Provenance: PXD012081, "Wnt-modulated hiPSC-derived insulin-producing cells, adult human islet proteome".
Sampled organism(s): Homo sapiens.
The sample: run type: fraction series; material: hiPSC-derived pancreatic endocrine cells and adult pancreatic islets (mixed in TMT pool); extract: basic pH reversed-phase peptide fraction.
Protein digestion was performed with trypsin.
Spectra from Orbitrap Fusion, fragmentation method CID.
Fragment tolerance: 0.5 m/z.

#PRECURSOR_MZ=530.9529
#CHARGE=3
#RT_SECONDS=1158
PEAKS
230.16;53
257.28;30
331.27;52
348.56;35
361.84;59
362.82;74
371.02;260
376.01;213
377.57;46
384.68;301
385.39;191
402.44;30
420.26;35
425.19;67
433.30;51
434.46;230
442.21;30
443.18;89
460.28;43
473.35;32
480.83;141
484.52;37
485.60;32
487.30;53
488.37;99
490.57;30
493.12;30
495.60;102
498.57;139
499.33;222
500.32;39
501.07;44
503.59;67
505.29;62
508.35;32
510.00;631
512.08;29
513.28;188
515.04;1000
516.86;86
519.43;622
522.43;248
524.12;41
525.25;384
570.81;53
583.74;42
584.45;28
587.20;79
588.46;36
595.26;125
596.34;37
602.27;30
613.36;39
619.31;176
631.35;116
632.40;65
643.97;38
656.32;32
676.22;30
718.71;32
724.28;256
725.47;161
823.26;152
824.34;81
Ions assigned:
524.12	y4+
595.26	y5+
724.28	y6+
362.82	y6++
823.26	y7+
480.83	y8++
631.35	b4+
384.68	b5++
434.46	b6++
498.57	b7++
522.43	y9-H2O++
513.28	b3-NH3+
596.34	y5+ 13C
824.34	y7+ 13C
Assignment: (tmt)-ATQTHVEAVYSR (0.99)
Molecular formula: C66[13C]4H112N19[15N]O22 | Calculated monoisotopic mass: 1589.8365 Da | Precursor error: +0.3 ppm | Bonds covered: 5 of 11 | Source protein: HEAT repeat-containing protein 5B (HEATR5B, Q9P2D3) | Position in protein: 343-354 | Observed mass: 1589.837 Da | Order not shown by the fragments: A1-T4, V9-R12